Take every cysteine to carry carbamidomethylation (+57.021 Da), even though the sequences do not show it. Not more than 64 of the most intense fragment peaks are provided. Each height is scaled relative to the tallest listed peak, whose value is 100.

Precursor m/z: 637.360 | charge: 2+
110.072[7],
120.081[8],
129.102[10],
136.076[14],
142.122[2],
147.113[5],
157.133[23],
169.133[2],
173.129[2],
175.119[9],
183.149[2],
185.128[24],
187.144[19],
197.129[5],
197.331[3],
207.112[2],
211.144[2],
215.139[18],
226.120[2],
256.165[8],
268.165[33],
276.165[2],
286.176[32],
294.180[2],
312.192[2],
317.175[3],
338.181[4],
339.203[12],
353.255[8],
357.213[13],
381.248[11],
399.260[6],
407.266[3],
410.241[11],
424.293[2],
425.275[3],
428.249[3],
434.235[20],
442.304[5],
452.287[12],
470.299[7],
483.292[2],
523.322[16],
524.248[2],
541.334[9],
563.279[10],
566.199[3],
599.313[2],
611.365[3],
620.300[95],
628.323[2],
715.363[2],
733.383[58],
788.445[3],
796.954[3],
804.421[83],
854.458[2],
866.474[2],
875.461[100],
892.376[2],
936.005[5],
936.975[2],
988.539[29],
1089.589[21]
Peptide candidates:
#1 ALTLAALGEGTTR (99%)
Mods: none; Chemical formula: C54H96N16O19; Explained intensity: 82%; Cleavages seen: 10 of 12; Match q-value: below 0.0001; From protein: Pentafunctional AROM polypeptide (SMACR_02366, A0A8S8ZL03); Order not shown by the fragments: A1-L2, G10-T11
Peaks accounted for: a2 = 157.133, y1 = 175.119, b2 = 185.128, LT-CO internal = 187.144, LT-H2O internal = 197.129, LT internal = 215.139, LAA internal = 256.165, b3-H2O = 268.165, y2 = 276.165, b3 = 286.176, TLAA internal = 357.213, b4-H2O = 381.248, b4 = 399.260, y4 = 434.235, a5 = 442.304, b5-H2O = 452.287, b5 = 470.299, b6-H2O = 523.322, b6 = 541.334, y5 = 563.279, y6 = 620.300, y7 = 733.383, y8 = 804.421, y9 = 875.461, y10 = 988.539, y11 = 1089.589

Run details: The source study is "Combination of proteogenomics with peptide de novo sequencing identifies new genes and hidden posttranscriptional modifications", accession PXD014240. Organism: Sordaria macrospora. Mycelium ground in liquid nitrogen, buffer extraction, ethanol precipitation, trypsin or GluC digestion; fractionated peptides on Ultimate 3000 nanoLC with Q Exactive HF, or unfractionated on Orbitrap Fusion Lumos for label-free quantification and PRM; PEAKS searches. The sample: strain: R19027 (wild type); genotype: wild type; genome: PRJNA391581; material: mycelium; time: 7 days; medium: BMM liquid medium; method: trypsin digestion, pH 8. The proteins underwent trypsin digestion.